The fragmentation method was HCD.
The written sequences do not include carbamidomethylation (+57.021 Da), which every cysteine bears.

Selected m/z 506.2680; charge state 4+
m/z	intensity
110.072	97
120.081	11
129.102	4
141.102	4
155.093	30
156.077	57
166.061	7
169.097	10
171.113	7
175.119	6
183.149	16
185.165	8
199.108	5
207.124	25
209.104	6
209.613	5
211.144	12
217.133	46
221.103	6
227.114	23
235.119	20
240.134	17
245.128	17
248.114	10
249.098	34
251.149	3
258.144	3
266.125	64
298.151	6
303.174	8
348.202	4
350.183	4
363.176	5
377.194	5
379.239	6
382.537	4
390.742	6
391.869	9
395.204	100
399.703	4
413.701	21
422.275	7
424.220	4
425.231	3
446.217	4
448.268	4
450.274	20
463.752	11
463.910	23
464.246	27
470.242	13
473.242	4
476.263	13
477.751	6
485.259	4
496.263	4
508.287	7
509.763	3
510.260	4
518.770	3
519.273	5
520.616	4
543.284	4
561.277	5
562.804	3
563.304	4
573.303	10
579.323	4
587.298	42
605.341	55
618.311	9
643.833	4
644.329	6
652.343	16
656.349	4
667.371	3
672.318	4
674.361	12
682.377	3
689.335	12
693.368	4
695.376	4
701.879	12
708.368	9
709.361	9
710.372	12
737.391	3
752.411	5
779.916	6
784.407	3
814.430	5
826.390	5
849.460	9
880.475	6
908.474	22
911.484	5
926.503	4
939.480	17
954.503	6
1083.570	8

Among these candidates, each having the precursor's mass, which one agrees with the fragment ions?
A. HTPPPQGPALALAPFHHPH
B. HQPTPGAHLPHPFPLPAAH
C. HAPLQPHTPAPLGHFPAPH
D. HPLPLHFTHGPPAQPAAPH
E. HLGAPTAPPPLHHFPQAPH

B, i.e. HQPTPGAHLPHPFPLPAAH.

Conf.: 0.99
Assignments: 110.072 -> H immonium, 120.081 -> F immonium, 141.102 -> int. PA-CO, 156.077 -> y1, 169.097 -> int. PA, 171.113 -> int. PT-CO, 183.149 -> int. LP-CO, 199.108 -> int. PT, 207.124 -> int. PH-CO, 209.104 -> y2-H2O, 211.144 -> int. LP, 217.133 -> int. PF-CO, 227.114 -> y2, 235.119 -> int. PH, 240.134 -> int. PAA, 245.128 -> int. PF, 248.114 -> b2-H2O, 249.098 -> b2-NH3, 251.149 -> int. HL, 266.125 -> b2, 298.151 -> y3, 303.174 -> y6²⁺, 348.202 -> int. HLP, 363.176 -> b3, 377.194 -> y4-H2O, 391.869 -> b11³⁺, 395.204 -> y4, 413.701 -> b8²⁺, 424.220 -> b12³⁺, 425.231 -> y8²⁺, 446.217 -> b4-H2O, 450.274 -> int. PLPAA, 470.242 -> b9²⁺, 473.242 -> b13³⁺, 476.263 -> int. PGAHL, 485.259 -> int. HLPH, 508.287 -> y5, 509.763 -> b10-H2O²⁺, 510.260 -> b10-NH3²⁺, 518.770 -> b10²⁺, 543.284 -> b15³⁺, 561.277 -> b5, 587.298 -> b11²⁺, 605.341 -> y6, 689.335 -> b7, 709.361 -> b13²⁺, 752.411 -> y7, 779.916 -> y15²⁺, 814.430 -> b15²⁺, 826.390 -> b8, 849.460 -> y8, 911.484 -> a9, 939.480 -> b9, 1083.570 -> y10